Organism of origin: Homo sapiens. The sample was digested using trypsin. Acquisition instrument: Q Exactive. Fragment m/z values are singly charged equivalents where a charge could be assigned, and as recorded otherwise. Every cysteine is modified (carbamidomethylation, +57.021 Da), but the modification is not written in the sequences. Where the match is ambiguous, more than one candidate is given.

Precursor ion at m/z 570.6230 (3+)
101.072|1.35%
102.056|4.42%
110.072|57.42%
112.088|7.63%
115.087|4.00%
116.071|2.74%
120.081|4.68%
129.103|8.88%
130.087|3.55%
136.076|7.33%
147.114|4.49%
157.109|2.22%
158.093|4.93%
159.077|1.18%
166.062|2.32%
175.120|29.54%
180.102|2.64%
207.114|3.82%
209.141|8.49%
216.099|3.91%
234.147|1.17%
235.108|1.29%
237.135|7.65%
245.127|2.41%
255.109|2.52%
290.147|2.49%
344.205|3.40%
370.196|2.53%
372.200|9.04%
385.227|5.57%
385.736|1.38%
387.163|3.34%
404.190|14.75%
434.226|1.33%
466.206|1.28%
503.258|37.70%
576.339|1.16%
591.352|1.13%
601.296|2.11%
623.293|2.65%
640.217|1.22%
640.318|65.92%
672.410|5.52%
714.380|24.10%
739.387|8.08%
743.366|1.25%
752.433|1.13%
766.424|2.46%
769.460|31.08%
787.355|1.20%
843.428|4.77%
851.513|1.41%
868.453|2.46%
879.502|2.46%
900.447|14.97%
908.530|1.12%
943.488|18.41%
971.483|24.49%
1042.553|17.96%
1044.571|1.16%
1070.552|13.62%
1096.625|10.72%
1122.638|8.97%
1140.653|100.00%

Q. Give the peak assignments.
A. y1 +R (175.12) | y2 +D (290.15) | y3 +N (404.19) | y4 +V (503.26) | y5 +H (640.32) | y6 +V (739.39) | y6++ (370.20) | y8++ +GA (434.23) | b6 (714.38) | b7 +E (843.43) | b8 +G (900.45) | b9 +A (971.48) | b10 +V (1070.55) | y1-H2O (157.11) | y1-NH3 (158.09) | y3-NH3 (387.16) | y5-NH3 (623.29) | a9 (943.49) | a10 (1042.55) | int. VH-CO (209.14) | int. VH (237.14) | int. HVND (466.21) | Imm-E (102.06) | Imm-H (110.07) | Imm-R-NH3 (112.09)

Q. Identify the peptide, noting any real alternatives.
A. IDRLTDEGAVHVNDR
Match probability: 0.99